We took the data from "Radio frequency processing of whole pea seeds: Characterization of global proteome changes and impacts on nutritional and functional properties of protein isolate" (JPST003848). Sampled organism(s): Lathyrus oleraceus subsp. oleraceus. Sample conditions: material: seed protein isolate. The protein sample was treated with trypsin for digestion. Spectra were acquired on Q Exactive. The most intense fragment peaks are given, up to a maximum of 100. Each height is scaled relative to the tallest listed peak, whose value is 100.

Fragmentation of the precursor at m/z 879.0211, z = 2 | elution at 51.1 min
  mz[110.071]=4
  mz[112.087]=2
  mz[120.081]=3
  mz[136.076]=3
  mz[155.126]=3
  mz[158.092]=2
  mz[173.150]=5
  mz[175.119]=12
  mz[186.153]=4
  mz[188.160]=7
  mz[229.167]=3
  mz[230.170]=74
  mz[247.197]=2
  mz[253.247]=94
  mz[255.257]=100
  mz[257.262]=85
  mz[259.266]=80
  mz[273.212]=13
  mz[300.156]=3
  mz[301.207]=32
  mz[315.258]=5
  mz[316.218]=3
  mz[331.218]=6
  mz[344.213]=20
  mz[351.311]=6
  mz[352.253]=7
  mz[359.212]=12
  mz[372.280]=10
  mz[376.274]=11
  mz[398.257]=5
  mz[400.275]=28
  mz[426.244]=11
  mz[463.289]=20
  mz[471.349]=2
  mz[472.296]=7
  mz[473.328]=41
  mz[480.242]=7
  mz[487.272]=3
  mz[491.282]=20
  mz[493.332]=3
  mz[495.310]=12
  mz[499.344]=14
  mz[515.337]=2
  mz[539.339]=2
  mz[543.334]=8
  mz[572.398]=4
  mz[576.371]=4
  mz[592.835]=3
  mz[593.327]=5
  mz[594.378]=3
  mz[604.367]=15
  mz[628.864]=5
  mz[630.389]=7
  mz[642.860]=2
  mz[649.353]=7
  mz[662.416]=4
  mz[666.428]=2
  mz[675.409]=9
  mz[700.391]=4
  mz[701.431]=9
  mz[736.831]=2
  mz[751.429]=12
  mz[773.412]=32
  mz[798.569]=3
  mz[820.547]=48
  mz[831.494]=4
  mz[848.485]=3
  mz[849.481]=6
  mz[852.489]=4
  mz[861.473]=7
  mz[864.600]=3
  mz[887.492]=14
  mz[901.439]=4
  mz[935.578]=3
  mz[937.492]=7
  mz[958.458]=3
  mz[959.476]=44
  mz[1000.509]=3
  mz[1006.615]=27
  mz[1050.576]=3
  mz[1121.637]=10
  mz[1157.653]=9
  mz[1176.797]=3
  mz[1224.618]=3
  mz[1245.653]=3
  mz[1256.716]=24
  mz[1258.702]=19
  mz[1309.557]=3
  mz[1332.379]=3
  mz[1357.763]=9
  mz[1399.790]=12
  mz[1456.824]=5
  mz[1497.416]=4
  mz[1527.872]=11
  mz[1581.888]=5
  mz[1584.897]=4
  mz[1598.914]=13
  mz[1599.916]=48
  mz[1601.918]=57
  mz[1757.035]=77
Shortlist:
1. [TMT6plex]-AVVHDADLIVPK[TMT6plex] with a sodium ion in place of a proton (+21.982 Da) (unlocalised) (confidence 90%)
Neutral mass: 1756.028 Da
Fragment matches: 376.27 = y1, 473.33 = y2, 572.40 = y3, 798.57 = y5, 935.58 = y6, 1006.62 = y7, 1121.64 = y8, 1258.70 = y9, 1357.76 = y10, 1456.82 = y11, 301.21 = b1, 400.28 = b2, 499.34 = b3, 751.43 = b5, 959.48 = b7, 480.24 = b7²⁺, 593.33 = b9²⁺, 642.86 = b10²⁺, 273.21 = a1, 372.28 = a2, 471.35 = a3, 1757.04 = p, 110.07 = imm H, 230.17 = intact tag